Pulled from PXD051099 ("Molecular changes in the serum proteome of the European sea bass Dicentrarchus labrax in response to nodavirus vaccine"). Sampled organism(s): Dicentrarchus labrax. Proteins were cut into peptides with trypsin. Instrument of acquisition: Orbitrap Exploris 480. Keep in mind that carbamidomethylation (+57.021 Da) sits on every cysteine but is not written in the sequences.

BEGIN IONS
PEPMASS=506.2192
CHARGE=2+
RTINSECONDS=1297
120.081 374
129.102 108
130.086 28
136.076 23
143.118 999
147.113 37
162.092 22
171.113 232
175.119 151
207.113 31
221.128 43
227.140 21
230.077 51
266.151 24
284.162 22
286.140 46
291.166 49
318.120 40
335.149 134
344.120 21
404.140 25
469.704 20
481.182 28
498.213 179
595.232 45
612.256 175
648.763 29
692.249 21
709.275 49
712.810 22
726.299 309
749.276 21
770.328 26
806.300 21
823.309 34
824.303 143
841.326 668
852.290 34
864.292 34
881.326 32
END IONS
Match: GLDNNYCR
Posterior probability: 99%
Close rivals: none in contention
Modified residues: only the fixed ones
Matched intensity: 76%
Bond coverage: 6 of 7
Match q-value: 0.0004
Source protein: Plasminogen (plg, A0A8C4EPU0)
Neutral mass: 1010.424 Da
Order not shown by the fragments: G1-L2
Fragment ions: y(1) 175.119, y(2) 335.149, y(3) 498.213, y(4) 612.256, y(5) 726.299, y(6) 841.326, b(2) 171.113, b(3) 286.140, y(2)-NH3 318.120, y(3)-NH3 481.182, y(4)-NH3 595.232, y(5)-NH3 709.275, y(6)-H2O 823.309, y(6)-NH3 824.303, a(2) 143.118, int(DN) 230.077, int(DNN) 344.120, immonium Y 136.076